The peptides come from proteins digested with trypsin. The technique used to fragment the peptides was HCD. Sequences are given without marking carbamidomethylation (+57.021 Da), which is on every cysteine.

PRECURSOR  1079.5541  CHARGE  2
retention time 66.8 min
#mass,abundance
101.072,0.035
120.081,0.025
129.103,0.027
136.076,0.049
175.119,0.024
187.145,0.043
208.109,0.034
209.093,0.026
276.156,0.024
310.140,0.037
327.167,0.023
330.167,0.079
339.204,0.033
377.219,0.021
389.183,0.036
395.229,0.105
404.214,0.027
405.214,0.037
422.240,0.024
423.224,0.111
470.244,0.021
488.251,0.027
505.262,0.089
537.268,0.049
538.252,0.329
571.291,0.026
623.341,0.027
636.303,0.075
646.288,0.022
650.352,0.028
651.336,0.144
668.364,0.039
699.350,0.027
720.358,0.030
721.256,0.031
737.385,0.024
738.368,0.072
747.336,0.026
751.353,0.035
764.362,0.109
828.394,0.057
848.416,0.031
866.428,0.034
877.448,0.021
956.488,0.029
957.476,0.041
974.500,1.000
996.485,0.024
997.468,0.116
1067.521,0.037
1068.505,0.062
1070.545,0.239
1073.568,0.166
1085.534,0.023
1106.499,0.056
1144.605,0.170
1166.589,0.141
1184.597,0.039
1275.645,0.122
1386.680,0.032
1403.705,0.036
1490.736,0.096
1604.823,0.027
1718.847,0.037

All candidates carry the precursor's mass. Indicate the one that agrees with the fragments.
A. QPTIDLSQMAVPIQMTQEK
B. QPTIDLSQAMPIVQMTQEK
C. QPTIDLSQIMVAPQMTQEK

Option A, QPTIDLSQMAVPIQMTQEK. b and y ions matched: 17 for A, 13 for B and 11 for C.

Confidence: 99%
Explained peaks: {"y2": 276.156, "y3": 404.214, "y4": 505.262, "y5": 636.303, "y6": 764.362, "y7": 877.448, "y8": 974.500, "y9": 1073.568, "y10": 1144.605, "y11": 1275.645, "y12": 1403.705, "y13": 1490.736, "y15": 1718.847, "b3": 327.167, "b6": 668.364, "b10": 1085.534, "b11": 1184.597, "y1-H2O": 129.103, "y6-NH3": 747.336, "y8-H2O": 956.488, "y8-NH3": 957.476, "y12-NH3": 1386.680, "b2-H2O": 208.109, "b2-NH3": 209.093, "b3-NH3": 310.140, "b4-H2O": 422.240, "b4-NH3": 423.224, "b5-H2O": 537.268, "b5-NH3": 538.252, "b6-H2O": 650.352, "b6-NH3": 651.336, "b7-H2O": 737.385, "b7-NH3": 738.368, "b8-NH3": 866.428, "b9-H2O": 996.485, "b9-NH3": 997.468, "b10-H2O": 1067.521, "b10-NH3": 1068.505, "b11-H2O": 1166.589, "a1": 101.072, "prec-H2O(2+)": 1070.545, "internal TID": 330.167, "internal PIQ": 339.204, "internal PIQM": 470.244, "internal PIQMT": 571.291, "internal PIQMTQ": 699.350}